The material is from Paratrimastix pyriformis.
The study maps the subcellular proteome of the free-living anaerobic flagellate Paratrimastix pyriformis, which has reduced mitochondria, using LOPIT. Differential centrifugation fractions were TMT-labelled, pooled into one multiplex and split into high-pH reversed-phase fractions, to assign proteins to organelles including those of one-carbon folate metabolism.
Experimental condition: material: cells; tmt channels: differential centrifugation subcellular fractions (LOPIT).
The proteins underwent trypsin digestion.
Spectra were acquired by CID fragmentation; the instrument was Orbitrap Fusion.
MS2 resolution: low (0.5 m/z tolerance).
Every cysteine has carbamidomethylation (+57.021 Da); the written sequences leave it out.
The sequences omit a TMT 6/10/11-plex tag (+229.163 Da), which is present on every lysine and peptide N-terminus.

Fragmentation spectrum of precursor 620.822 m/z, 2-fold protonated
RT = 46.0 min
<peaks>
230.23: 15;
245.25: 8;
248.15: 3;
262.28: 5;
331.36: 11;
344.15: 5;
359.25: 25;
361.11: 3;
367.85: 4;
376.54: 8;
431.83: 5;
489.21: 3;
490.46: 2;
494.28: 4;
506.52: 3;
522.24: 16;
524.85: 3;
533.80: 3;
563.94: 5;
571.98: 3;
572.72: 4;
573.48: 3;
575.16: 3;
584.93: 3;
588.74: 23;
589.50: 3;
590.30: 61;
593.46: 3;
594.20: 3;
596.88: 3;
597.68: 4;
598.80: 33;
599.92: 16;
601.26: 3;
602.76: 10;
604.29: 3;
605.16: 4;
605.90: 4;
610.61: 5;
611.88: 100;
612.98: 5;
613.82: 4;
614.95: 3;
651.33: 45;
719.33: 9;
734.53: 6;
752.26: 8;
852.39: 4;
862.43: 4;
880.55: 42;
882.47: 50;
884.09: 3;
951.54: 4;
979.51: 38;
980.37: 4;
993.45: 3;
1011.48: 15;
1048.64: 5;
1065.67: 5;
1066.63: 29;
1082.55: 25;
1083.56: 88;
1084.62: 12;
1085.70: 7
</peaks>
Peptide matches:
1. EYETQVSR (prob. 99%)
Modified residues: only the fixed ones
Monoisotopic mass: 1239.6298 Da
Matched intensity: 56%
Backbone bonds with an ion: 7 of 7
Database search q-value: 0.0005
Precursor neutral mass: 1239.629 Da
Specificity: one end was not made by the enzyme
Order not fixed by the main ion series: none
Peak assignments:
- y2, 262.28
- y3, 361.11
- y4, 489.21
- y4++, 245.25
- y5, 590.30
- y6, 719.33
- y7, 882.47
- b1, 359.25
- b2, 522.24
- b3, 651.33
- b5, 880.55
- b6, 979.51
- b7, 1066.63
- y3-NH3, 344.15
- b5-H2O, 862.43
- a1, 331.36
- a2, 494.28
- a5, 852.39
- a6, 951.54
- prec-H2O++, 611.88
- b6 isotope, 980.37